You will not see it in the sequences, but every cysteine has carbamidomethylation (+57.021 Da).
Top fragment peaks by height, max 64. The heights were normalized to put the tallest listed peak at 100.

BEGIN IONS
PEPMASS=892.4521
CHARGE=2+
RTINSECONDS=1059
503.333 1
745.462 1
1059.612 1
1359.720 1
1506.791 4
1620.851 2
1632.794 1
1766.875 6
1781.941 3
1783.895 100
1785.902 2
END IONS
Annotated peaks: 503.333 (y4) | 745.462 (y6) | 1059.612 (y9) | 1359.720 (y12) | 1506.791 (y13) | 1620.851 (y14) | 1783.895 (parent)
Assignment: YNFNADTNVELSLRK, high
Chemical formula: C78H122N22O26 | Calculated mass: 1782.8901 Da | Precursor mass error: -0.2 ppm | Matched intensity: 90% | Bond coverage: 6 of 14 | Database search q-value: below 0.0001 | Protein: Sorbin and SH3 domain-containing protein 2 (Sorbs2, Q3UTJ2) | Position in protein: 1027-1041 | Observed mass: 1782.890 Da

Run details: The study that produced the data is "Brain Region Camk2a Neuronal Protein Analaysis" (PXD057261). The sample derives from Mus musculus. The sample: extract: BONCAT-labelled protein enrichment (DBCO beads). The proteins underwent trypsin digestion. What were the spectra measured on? timsTOF Pro.